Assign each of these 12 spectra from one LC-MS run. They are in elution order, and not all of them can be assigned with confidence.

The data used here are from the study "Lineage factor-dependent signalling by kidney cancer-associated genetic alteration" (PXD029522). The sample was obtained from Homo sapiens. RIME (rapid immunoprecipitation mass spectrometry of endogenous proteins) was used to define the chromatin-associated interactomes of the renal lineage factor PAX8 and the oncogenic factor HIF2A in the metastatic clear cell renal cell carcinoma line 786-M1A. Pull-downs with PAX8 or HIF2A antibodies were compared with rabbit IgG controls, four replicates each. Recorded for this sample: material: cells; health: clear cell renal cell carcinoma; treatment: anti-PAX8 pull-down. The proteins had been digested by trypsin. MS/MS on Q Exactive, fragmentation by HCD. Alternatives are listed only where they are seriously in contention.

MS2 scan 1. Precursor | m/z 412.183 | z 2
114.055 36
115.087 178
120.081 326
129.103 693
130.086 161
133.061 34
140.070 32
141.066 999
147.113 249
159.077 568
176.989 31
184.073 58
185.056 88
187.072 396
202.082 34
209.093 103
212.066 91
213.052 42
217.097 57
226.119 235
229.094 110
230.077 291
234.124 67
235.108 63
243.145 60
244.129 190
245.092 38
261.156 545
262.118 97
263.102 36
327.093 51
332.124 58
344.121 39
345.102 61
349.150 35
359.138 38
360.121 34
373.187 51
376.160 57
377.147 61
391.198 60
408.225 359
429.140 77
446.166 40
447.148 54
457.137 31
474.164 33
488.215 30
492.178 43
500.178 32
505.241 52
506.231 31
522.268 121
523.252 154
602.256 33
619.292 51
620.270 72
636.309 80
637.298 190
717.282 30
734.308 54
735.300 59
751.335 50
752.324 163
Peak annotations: 147.113 (y1 +K) | 261.156 (y2 +N) | 408.225 (y3 +F) | 523.252 (y4 +N[+0.9840]) | 637.298 (y5 +N) | 752.324 (y6 +D) | 187.072 (b2 +AD) | 129.103 (y1-H2O) | 130.086 (y1-NH3) | 243.145 (y2-H2O) | 244.129 (y2-NH3) | 391.198 (y3-NH3) | 505.241 (y4-H2O) | 620.270 (y5-NH3) | 734.308 (y6-H2O) | 735.300 (y6-NH3) | 159.077 (a2) | 202.082 (int DN-CO) | 230.077 (int DN) | 234.124 (int FN-CO) | 235.108 (int N[+0.9840]F-CO) | 262.118 (int FN) | 263.102 (int N[+0.9840]F) | 345.102 (int DNN[+0.9840]) | 377.147 (int NN[+0.9840]F) | 120.081 (F immonium)
Best hit: ADNN[+0.9840]FNK (prob. 0.70); alternatively ADN[+0.9840]NFNK (prob. 0.30)

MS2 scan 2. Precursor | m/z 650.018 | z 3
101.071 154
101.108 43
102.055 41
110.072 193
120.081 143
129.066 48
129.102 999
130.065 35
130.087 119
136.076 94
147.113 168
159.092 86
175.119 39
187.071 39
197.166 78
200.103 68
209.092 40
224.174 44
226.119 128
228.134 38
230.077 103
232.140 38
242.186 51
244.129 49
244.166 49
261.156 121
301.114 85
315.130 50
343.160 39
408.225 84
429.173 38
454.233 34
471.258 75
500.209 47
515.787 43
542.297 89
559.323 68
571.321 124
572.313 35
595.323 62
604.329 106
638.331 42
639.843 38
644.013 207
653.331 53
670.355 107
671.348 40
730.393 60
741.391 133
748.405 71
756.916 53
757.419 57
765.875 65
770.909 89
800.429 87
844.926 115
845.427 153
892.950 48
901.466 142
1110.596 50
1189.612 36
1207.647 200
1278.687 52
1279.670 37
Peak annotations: none made
Best hit: not identified

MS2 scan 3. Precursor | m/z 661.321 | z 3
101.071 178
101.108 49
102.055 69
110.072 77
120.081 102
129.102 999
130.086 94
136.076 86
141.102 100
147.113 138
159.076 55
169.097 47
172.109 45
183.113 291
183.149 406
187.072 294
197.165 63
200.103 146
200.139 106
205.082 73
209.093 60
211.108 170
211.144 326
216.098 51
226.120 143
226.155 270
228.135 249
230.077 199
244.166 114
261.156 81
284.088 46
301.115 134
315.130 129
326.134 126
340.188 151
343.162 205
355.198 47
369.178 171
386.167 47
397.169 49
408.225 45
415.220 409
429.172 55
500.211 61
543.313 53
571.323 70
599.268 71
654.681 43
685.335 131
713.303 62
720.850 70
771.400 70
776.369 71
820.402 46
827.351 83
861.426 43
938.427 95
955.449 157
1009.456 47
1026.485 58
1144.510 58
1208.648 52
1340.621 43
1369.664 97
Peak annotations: none made
Best hit: no reliable match

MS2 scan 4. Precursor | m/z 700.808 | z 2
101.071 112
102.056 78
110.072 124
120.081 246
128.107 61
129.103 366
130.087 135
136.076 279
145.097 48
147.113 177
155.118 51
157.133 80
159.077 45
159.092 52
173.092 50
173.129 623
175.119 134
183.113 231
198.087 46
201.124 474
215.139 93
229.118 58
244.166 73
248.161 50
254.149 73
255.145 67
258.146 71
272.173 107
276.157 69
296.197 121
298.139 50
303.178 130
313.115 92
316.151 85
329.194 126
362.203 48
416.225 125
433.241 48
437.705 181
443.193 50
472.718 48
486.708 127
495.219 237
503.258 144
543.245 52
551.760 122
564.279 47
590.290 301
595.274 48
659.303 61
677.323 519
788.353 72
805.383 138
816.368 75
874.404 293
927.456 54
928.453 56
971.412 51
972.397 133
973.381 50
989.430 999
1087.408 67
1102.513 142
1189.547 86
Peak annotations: 175.119 (y1 +R) | 272.173 (y2 +P) | 329.194 (y3 +G) | 416.225 (y4 +S) | 503.258 (y5 +S) | 590.290 (y6 +S) | 677.323 (y7 +S) | 805.383 (y8 +Q) | 1087.408 (y10 +DS[+79.9663]) | 201.124 (b2 +LS) | 255.145 (y2-NH3) | 788.353 (y8-NH3) | 874.404 (y9-H3PO4) | 437.705 (y9-H3PO4++) | 989.430 (y10-H3PO4) | 495.219 (y10-H3PO4++) | 1102.513 (y11-H3PO4) | 551.760 (y11-H3PO4++) | 1189.547 (y12-H3PO4) | 595.274 (y12-H3PO4++) | 183.113 (b2-H2O) | 296.197 (b3-H2O) | 173.129 (a2) | 229.118 (int ID) | 298.139 (int SID-H2O) | 316.151 (int SID) | 101.071 (Q immonium)
Best hit: LSIDS[+79.9663]QSSSSGPR (prob. 0.99)
PTMs: phosphorylation on S5

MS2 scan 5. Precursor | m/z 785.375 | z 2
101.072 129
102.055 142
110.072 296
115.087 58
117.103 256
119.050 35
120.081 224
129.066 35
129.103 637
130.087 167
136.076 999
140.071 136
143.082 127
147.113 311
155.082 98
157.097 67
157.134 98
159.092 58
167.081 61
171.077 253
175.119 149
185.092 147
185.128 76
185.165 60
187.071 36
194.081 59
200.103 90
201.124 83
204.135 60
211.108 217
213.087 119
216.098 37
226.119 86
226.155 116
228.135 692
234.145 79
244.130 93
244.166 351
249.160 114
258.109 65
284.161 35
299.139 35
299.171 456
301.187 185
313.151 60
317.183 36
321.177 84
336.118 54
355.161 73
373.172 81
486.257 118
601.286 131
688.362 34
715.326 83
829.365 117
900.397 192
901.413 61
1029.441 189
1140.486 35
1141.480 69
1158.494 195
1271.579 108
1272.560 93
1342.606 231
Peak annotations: 147.113 (y1 +K) | 244.130 (y2 +N[-17.0265]) | 373.172 (y3 +E) | 486.257 (y4 +L) | 601.286 (y5 +D) | 715.326 (y6 +N) | 829.365 (y7 +N) | 900.397 (y8 +A) | 1029.441 (y9 +E) | 1158.494 (y10 +E) | 1271.579 (y11 +L) | 1342.606 (y12 +A) | 228.135 (b2 +VQ) | 299.171 (b3 +A) | 129.103 (y1-H2O) | 130.087 (y1-NH3) | 226.119 (y2-H2O) | 355.161 (y3-H2O) | 1140.486 (y10-H2O) | 211.108 (b2-NH3) | 101.072 (Q immonium) | 102.055 (E immonium)
Best hit: VQALEEANNDLEN[-17.0265]K (prob. 0.75); alternatively another sequence or form (prob. 0.25)

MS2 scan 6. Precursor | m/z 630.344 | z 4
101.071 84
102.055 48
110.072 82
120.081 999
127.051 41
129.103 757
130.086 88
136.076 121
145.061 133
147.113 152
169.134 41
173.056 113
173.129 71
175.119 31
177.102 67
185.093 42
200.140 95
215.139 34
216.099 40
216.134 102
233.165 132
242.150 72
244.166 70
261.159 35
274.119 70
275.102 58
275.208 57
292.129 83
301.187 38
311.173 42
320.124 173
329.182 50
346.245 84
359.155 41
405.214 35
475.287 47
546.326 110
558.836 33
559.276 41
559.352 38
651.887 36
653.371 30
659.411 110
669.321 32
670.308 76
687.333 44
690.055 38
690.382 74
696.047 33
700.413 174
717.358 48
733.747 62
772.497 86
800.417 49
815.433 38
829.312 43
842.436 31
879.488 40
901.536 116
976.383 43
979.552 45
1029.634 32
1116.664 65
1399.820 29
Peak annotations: none made
Best hit: no confident match

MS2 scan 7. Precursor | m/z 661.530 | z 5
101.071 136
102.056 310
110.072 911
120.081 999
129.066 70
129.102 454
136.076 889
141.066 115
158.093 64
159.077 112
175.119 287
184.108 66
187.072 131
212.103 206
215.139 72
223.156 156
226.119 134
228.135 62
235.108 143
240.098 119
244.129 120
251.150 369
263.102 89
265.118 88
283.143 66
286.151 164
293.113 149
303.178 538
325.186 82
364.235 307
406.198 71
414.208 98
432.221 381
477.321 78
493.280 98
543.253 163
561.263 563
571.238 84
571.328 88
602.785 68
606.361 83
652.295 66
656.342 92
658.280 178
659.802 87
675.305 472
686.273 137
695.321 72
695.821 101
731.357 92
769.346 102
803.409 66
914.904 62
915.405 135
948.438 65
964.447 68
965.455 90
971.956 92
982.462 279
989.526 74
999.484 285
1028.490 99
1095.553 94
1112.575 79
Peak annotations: 175.119 (y1 +R) | 303.178 (y2 +Q) | 432.221 (y3 +E) | 561.263 (y4 +E) | 675.305 (y5 +N) | 999.484 (y8 +PNL) | 1112.575 (y9 +L) | 187.072 (b2 +AD) | 948.438 (b8) | 602.785 (b10++ +QQ) | 659.802 (b11++ +N) | 695.321 (b12++ +A) | 914.904 (b15++ +FYE) | 731.357 (b18+++ +ILH) | 158.093 (y1-NH3) | 286.151 (y2-NH3) | 414.208 (y3-H2O) | 543.253 (y4-H2O) | 658.280 (y5-NH3) | 982.462 (y8-NH3) | 1095.553 (y9-NH3) | 159.077 (a2) | 184.108 (int PN-CO) | 212.103 (int PN) | 223.156 (int LH-CO) | 228.135 (int NL) | 244.129 (int N[+0.9840]K) | 251.150 (int LH) | 265.118 (int YE-CO) | 293.113 (int YE) | 325.186 (int LPN) | 364.235 (int ILH) | 406.198 (int YEI) | 477.321 (int ILHL) | 493.280 (int EILH) | 101.071 (Q immonium) | 102.056 (E immonium) | 110.072 (H immonium) | 120.081 (F immonium) | 136.076 (Y immonium) | 695.821 (b12++ 13C) | 915.405 (b15++ 13C)
Best hit: ADN[+0.9840]KFNKEQQNAFYEILHLPNLNEEQR (prob. 0.50); alternatively ADNKFN[+0.9840]KEQQNAFYEILHLPNLNEEQR (prob. 0.40)

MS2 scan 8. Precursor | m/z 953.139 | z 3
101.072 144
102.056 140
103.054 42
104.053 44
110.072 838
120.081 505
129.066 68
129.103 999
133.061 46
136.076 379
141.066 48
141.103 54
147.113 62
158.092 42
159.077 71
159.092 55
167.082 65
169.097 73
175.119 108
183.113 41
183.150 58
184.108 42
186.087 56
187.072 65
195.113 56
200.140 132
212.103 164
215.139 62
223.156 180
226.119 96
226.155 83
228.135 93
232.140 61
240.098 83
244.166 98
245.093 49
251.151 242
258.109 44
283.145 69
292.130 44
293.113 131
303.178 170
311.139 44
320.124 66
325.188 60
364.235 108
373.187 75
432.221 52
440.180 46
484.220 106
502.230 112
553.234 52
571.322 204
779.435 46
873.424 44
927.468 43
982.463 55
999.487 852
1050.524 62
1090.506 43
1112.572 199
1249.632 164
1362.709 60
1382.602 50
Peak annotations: 175.119 (y1 +R) | 303.178 (y2 +Q) | 432.221 (y3 +E) | 999.487 (y8) | 1112.572 (y9 +L) | 1249.632 (y10 +H) | 1362.709 (y11 +L) | 1050.524 (y17++) | 245.093 (b2 +FN[-17.0265]) | 373.187 (b3 +K) | 502.230 (b4 +E) | 1090.506 (b9) | 1382.602 (b11 +YE) | 873.424 (b14++ +ILH) | 158.092 (y1-NH3) | 982.463 (y8-NH3) | 484.220 (b4-H2O) | 184.108 (int PN-CO) | 186.087 (int NA) | 200.140 (int NL-CO) | 212.103 (int PN) | 223.156 (int LH-CO) | 226.119 (int N[-17.0265]K) | 228.135 (int NL) | 240.098 (int EQ-H2O) | 251.151 (int LH) | 258.109 (int EQ) | 283.145 (int FY-CO) | 293.113 (int YE) | 311.139 (int FY) | 325.188 (int LPN) | 364.235 (int ILH) | 440.180 (int FYE) | 101.072 (Q immonium) | 102.056 (E immonium) | 110.072 (H immonium) | 120.081 (F immonium) | 136.076 (Y immonium)
Best hit: FN[-17.0265]KEQQNAFYEILHLPNLNEEQR (prob. 0.70); alternatively another sequence or form (prob. 0.30)

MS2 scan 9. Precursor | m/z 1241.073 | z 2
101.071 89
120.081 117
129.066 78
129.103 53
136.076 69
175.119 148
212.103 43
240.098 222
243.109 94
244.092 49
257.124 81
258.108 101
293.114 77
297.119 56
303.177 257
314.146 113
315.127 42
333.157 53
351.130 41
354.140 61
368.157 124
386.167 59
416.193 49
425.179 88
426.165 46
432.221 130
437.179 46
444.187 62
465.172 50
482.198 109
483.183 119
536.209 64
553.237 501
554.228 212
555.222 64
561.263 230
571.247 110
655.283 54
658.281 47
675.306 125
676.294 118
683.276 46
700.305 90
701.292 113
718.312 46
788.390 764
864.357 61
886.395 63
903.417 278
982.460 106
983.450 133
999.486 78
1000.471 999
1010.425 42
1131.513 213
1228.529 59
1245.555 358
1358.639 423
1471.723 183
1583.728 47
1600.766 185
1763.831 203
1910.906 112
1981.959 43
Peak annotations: 175.119 (y1 +R) | 303.177 (y2 +Q) | 432.221 (y3 +E) | 561.263 (y4 +E) | 675.306 (y5 +N) | 788.390 (y6 +L) | 903.417 (y7 +N[+0.9840]) | 1000.471 (y8 +P) | 1131.513 (y9 +M) | 1245.555 (y10 +N) | 1358.639 (y11 +L) | 1471.723 (y12 +I) | 1600.766 (y13 +E) | 1763.831 (y14 +Y) | 1910.906 (y15 +F) | 258.108 (b2 +EQ) | 386.167 (b3 +Q) | 571.247 (b5 +NA) | 718.312 (b6 +F) | 1010.425 (b8 +YE) | 658.281 (y5-NH3) | 886.395 (y7-NH3) | 982.460 (y8-H2O) | 983.450 (y8-NH3) | 1228.529 (y10-NH3) | 1583.728 (y13-NH3) | 240.098 (b2-H2O) | 368.157 (b3-H2O) | 482.198 (b4-H2O) | 483.183 (b4-NH3) | 553.237 (b5-H2O) | 700.305 (b6-H2O) | 701.292 (b6-NH3) | 864.357 (b7-NH3) | 243.109 (int QN) | 244.092 (int NE) | 257.124 (int QQ) | 293.114 (int YE) | 314.146 (int QNA) | 333.157 (int NAF) | 101.071 (Q immonium) | 120.081 (F immonium) | 136.076 (Y immonium)
Best hit: EQQNAFYEILNMPN[+0.9840]LNEEQR (prob. 0.98)
PTMs: deamidation on N14

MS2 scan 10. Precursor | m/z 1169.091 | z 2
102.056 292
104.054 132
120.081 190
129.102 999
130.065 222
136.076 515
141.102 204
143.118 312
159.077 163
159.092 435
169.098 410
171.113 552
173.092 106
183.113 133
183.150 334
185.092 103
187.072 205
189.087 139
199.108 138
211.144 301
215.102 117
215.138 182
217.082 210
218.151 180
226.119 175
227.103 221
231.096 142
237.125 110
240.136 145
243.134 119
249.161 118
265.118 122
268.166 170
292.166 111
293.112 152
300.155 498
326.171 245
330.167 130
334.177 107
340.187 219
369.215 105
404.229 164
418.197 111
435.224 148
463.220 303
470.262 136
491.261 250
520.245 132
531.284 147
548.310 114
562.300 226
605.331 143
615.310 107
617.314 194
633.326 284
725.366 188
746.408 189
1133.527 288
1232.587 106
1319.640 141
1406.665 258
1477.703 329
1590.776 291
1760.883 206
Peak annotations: 218.151 (y2 +AK) | 404.229 (y3 +W) | 491.261 (y4 +S) | 562.300 (y5 +A) | 725.366 (y6 +Y) | 1133.527 (y10) | 171.113 (b2 +GL) | 300.155 (b3 +E) | 129.102 (y1-H2O) | 143.118 (a2) | 435.224 (int IYAS) | 102.056 (E immonium) | 136.076 (Y immonium) | 159.092 (W immonium)
Best hit: GLEWIGIIYASGSTYYASWAK picked at isotope +1 (prob. 0.90)
PTMs: none

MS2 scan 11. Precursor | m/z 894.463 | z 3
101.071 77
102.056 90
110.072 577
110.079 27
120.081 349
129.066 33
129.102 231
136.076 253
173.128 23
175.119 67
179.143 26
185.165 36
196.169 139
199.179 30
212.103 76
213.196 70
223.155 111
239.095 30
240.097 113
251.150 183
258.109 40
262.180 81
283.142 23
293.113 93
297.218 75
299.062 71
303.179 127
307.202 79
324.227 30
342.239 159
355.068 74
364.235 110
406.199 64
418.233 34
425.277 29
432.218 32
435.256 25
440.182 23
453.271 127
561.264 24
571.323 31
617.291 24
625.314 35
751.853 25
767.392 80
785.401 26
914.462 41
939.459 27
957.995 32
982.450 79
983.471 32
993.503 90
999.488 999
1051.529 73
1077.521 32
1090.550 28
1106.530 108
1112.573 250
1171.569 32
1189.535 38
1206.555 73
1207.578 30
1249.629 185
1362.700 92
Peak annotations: 175.119 (y1 +R) | 303.179 (y2 +Q) | 999.488 (y8) | 1112.573 (y9 +L) | 982.450 (y8-NH3) | 914.462 (y16-NH3++) | 101.071 (Q immonium) | 110.072 (H immonium)
Best hit: TLQGHSVIRSATN[+0.9840]TTLPHMLMSQR picked at isotope +1 (prob. 0.40); alternatively TLQ[+0.9840]GHSVIRSATNTTLPHMLMSQR picked at isotope +1 (prob. 0.10); alternatively TLQGHSVIRSATNTTLPHMLMSQR picked at isotope +2 (prob. 0.10); alternatively another sequence or form (prob. 0.40)

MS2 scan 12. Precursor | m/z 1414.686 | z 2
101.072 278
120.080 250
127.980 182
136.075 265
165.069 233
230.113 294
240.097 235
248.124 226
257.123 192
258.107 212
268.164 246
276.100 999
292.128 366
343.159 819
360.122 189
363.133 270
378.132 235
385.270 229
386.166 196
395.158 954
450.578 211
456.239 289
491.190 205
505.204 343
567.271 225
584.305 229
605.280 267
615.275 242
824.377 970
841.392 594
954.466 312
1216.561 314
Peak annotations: 248.124 (y2 +QT) | 395.158 (y3 +M[+15.9949]) | 343.159 (b3 +LDN) | 456.239 (b4 +L) | 584.305 (b5 +Q) | 841.392 (b7 +QE) | 954.466 (b8 +I) | 1216.561 (b10 +DF) | 230.113 (y2-H2O) | 378.132 (y3-NH3) | 505.204 (y4-H2O) | 567.271 (b5-NH3) | 824.377 (b7-NH3) | 240.097 (int QE-H2O) | 257.123 (int QQ) | 258.107 (int QE) | 276.100 (int QM[+15.9949]) | 292.128 (int YQ) | 363.133 (int SQM[+15.9949]) | 386.166 (int QQE) | 491.190 (int SQM[+15.9949]Q) | 101.072 (Q immonium) | 120.080 (F immonium) | 136.075 (Y immonium)
Best hit: LDNLQQEIDFLTALYQAELSQM[+15.9949]QT (prob. 0.90)
PTMs: oxidation on M22